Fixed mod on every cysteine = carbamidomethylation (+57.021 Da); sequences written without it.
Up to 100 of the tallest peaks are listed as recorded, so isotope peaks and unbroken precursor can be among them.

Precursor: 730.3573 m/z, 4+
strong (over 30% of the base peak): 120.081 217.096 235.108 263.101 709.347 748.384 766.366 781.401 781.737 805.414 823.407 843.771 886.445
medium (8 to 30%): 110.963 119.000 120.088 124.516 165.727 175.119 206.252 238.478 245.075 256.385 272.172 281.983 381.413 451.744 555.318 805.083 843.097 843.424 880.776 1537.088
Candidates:
- FDENAVVRNTQINNSWGSEERSLPR, 90%
PTMs: none; Backbone bonds with an ion: 9 of 24; Order not shown by the fragments: F1-D2, V7-I12, N14-L23
What each peak is: 120.081 (imm(F)); 175.119 (y1+); 235.108 (a2+); 245.075 (DE internal); 263.101 (b2+); 272.172 (y2+); 709.347 (y12++); 748.384 (y19+++); 766.366 (y13++); 781.401 (y20+++); 781.737 (y20+++ M+1); 805.083 (y21+++); 805.414 (y21+++ M+1); 843.097 (y22+++)

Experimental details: The origin of the sample is Homo sapiens. Proteins were cut into peptides with trypsin. Fragmentation: HCD.